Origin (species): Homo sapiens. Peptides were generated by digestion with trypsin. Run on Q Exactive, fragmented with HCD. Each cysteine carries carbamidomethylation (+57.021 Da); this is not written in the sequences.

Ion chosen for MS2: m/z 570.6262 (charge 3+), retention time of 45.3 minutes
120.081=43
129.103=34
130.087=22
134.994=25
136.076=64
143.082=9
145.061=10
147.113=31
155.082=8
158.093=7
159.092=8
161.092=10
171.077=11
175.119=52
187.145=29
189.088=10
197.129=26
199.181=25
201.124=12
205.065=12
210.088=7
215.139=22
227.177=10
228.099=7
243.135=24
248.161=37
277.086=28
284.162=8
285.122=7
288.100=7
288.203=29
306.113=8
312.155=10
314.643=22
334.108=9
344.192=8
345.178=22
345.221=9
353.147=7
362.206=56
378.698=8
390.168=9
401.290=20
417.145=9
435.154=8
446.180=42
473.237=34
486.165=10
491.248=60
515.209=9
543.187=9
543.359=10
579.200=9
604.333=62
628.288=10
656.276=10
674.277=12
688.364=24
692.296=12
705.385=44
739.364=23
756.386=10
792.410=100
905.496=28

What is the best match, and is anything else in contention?
#1 GSTGM[Oxidation]EILLSTLENTK (secure)

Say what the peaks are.
y(7) (792.410) | y(5) (604.333) | y(4) (491.248) | y(3) (362.206) | y(6) (705.385) | y(2) (248.161) | y(4)-H2O (473.237) | y(1)-H2O (129.103) | y(1) (147.113) | int. TL-CO (187.145) | y(8) (905.496) | int. M[Oxidation]E (277.086) | int. TL-H2O (197.129) | int. IL-CO (199.181) | int. EI (243.135) | y(3)-NH3 (345.178) | int. TL (215.139) | y(1)-NH3 (130.087) | b(7) (692.296) | b(7)-H2O (674.277) | int. GM[Oxidation] (205.065) | int. LS (201.124) | int. ST-H2O (171.077) | int. ST-CO (161.092) | int. IL (227.177) | b(2) (145.061) | int. ST (189.088) | b(6)-CH4SO (515.209) | int. M[Oxidation]EI (390.168) | int. GM[Oxidation]E (334.108) | b(6) (579.200) | int. TGM[Oxidation]E (435.154) | y(3)-H2O (344.192) | int. TGM[Oxidation] (306.113) | b(4)-H2O (285.122) | b(3)-H2O (228.099) | int. TGM[Oxidation]-H2O (288.100)

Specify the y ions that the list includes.
y1, y2, y3, y4, y5, y6, y7 and y8.

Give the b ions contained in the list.
b2, b6 and b7.